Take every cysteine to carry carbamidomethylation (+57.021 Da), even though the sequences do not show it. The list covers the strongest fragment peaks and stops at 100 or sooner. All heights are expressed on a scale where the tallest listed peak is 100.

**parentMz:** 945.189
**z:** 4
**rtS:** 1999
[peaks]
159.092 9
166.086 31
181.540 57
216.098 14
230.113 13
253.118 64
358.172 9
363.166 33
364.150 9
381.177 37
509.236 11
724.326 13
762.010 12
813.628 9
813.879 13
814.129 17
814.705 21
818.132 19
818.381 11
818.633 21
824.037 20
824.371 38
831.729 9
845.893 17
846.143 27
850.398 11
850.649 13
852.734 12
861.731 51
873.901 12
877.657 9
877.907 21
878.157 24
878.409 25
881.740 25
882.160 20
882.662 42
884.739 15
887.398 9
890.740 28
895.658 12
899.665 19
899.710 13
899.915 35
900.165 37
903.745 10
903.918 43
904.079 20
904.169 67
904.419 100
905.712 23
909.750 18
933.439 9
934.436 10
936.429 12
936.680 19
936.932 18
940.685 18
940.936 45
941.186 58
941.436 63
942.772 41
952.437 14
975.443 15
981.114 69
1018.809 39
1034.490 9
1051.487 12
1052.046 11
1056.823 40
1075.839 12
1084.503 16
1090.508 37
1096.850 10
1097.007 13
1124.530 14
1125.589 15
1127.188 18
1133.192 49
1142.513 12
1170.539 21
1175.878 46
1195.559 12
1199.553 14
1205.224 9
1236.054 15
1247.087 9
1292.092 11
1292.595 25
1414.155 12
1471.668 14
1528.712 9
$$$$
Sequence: QTGRPEMVVGWYHSHPGFGCWLSGVDINTQQSF (90%)
PTMs: only the fixed ones | Cleavages seen: 14 of 32 | Species: Homo sapiens
Peak annotations: 159.092 (immonium W), 166.086 (y1), 230.113 (b2), 253.118 (y2), 358.172 (int. TQQ), 363.166 (y3-H2O), 364.150 (y3-NH3), 381.177 (y3), 509.236 (y4), 724.326 (y6), 762.010 (b20(3+)), 824.037 (b21(3+)), 824.371 (b21(3+) M+1), 861.731 (b22(3+)), 890.740 (b23(3+)), 909.750 (b24(3+)), 940.685 (parent-H2O(4+)), 940.936 (parent-NH3(4+)), 941.186 (parent-NH3(4+) M+1), 941.436 (parent-NH3(4+) M+2), 942.772 (b25(3+)), 952.437 (y8), 981.114 (b26(3+)), 1018.809 (b27(3+)), 1056.823 (b28(3+)), 1090.508 (b29(3+)), 1133.192 (b30(3+)), 1142.513 (b20(2+)), 1175.878 (b31(3+)), 1195.559 (y11), 1292.092 (b22(2+)), 1292.595 (b22(2+) M+1)

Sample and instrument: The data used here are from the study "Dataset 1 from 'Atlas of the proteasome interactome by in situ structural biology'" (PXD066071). The origin of the sample is Homo sapiens. Sample details: treatment: in situ SDA crosslinking with UV; fraction: SEC fraction 5. Enzyme: trypsin. Recorded on Orbitrap Eclipse.